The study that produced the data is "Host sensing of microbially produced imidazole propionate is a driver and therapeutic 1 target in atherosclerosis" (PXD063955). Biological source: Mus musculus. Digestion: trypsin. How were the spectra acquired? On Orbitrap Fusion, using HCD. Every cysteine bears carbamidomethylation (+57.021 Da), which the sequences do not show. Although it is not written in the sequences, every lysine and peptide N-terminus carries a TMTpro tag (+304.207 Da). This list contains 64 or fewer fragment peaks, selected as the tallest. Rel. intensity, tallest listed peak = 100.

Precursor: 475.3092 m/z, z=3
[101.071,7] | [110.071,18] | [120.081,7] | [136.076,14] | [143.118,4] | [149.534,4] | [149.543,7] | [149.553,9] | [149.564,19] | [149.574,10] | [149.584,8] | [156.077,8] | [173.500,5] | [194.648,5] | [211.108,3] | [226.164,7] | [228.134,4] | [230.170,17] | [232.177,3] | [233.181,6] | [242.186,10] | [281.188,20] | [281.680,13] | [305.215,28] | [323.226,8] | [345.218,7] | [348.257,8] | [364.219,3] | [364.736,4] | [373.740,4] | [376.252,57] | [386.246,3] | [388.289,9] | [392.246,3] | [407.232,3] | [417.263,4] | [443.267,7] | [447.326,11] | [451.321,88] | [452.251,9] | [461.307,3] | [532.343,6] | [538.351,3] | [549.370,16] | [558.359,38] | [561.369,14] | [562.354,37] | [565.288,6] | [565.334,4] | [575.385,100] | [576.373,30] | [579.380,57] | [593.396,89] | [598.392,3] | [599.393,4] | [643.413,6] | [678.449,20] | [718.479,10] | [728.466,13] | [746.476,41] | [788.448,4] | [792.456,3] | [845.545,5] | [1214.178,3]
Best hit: AVSAIVQK
Reliability: 0.55
Alternative assignments: IISQVQK (0.40)
Observed mass: 1422.906 Da
Peaks accounted for (best match): 451.32 y1+, 579.38 y2+, 376.25 b1+, 746.48 b5+, 562.35 b3+, 305.22 intact tag, 678.45 y3+, 561.37 y2-H2O+, 281.68 y2-NH3++, 728.47 b5-H2O+, 447.33 a2+, 718.48 a5+, 348.26 a1+, 226.16 y1++, 101.07 imm(Q), 845.55 b6+